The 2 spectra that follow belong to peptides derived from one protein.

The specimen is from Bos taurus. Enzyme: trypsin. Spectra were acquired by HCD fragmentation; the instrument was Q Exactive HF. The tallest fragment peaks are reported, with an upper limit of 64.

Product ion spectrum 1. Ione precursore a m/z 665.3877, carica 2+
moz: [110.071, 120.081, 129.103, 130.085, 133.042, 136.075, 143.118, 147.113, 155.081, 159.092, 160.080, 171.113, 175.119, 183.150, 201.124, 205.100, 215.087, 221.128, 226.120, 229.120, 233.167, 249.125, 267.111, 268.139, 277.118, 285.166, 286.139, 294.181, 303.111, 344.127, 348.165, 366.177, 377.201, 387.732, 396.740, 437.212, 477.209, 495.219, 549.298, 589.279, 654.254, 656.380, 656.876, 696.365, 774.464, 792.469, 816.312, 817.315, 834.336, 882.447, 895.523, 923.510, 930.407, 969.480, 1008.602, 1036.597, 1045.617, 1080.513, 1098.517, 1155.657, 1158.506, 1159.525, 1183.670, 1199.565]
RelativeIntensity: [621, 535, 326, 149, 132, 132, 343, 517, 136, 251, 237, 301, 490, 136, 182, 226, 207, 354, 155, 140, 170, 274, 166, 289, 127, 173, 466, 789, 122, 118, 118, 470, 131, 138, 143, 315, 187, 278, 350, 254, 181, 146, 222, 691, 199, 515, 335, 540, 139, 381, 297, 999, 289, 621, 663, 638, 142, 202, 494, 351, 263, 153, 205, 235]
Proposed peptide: QRPIPLSMIFK
How sure: 99%
Peaks accounted for:
imm(F)	120.081
y1-H2O	129.103
y1-NH3	130.085
y1	147.113
b2-NH3	268.139
b2	285.166
y2	294.181
b7-H2O^2	387.732
b7^2	396.740
precursor-H2O^2	656.380
precursor-NH3^2	656.876
b7-H2O	774.464
b7	792.469
a8	895.523
b8	923.510
a9	1008.602
b9	1036.597
y9	1045.617
b10	1183.670
Apparently also in the isolation window: MTESWFSSLSR, 2+, precursor 665.81. Ions: y1 175.119, y5 549.298, y6 696.365, y7 882.447, y8 969.480, y9 1098.517, y10 1199.565

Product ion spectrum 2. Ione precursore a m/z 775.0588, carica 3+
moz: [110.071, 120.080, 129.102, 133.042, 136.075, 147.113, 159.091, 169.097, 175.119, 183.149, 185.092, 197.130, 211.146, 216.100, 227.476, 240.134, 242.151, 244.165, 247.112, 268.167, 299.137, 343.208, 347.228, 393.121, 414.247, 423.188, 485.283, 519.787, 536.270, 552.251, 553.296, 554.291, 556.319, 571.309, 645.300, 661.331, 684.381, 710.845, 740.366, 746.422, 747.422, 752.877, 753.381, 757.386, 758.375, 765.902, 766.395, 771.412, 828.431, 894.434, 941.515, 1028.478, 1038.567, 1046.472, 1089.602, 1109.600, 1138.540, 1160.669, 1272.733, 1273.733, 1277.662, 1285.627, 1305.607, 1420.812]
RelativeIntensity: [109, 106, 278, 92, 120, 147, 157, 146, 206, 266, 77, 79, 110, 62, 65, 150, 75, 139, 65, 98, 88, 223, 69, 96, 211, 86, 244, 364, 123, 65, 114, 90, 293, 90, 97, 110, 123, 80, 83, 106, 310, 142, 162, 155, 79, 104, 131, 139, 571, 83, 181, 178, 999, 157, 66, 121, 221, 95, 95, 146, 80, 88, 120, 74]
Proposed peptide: QLESLWSDSPAAPLGSQAAAPAR
How sure: 99%
Peaks accounted for:
imm(W)	159.091
PA internal	169.097
y1	175.119
PL-CO internal	183.149
SP internal	185.092
PL internal	211.146
SQ internal	216.100
PAA internal	240.134
b2	242.151
PLG internal	268.167
y3	343.208
y4	414.247
y5	485.283
y11^2	519.787
b5-H2O	553.296
PLGSQA internal	554.291
y6	556.319
b5	571.309
y7	684.381
b6-NH3	740.366
b6	757.386
y8	771.412
y9	828.431
y10	941.515
b9-H2O	1028.478
y11	1038.567
b9	1046.472
y12	1109.600

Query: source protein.
Protein phosphatase 1 regulatory subunit 13 like (PPP1R13L, F6RNH4).

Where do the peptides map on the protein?
QLESLWSDSPAAPLGSQAAAPAR (134-156), QRPIPLSMIFK (454-464).

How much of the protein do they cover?
In residues: 34 of 919, or 4%.